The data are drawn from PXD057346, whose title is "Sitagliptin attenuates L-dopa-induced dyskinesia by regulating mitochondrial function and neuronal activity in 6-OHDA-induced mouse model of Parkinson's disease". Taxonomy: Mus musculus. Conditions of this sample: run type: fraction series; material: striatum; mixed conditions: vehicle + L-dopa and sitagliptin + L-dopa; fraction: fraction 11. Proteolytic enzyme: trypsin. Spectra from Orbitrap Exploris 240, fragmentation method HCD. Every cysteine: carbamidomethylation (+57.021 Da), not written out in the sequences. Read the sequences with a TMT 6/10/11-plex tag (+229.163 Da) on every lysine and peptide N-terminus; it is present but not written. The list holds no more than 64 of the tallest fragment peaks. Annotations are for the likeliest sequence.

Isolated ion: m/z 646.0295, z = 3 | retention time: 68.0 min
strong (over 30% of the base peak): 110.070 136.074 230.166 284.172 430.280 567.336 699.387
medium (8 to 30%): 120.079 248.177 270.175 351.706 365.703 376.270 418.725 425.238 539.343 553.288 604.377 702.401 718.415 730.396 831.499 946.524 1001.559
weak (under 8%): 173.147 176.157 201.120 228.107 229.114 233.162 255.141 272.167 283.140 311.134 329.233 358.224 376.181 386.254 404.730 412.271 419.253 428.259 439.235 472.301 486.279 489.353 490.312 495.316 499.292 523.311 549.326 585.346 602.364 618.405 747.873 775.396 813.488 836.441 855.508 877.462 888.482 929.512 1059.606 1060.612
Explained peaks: 272.167 y2 +PR; 499.292 y4 +LN; 775.396 y6 +FE; 888.482 y7 +I; 1001.559 y8 +L; 358.224 b1 +Q; 486.279 b3 +AG; 585.346 b4 +V; 699.387 b5 +N; 836.441 b6 +H; 418.725 b6²⁺; 255.141 y2-NH3; 567.336 b4-H2O; 110.070 Imm-H; 120.079 Imm-F; 230.166 intact tag
Peptide candidates:
#1 QAGVNHVLIFELNPR (confidence 99%)
Modifications: only the fixed ones
Calculated monoisotopic mass: 1935.0893 Da
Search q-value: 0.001
Organism: Mus musculus
Observed mass: 1935.067 Da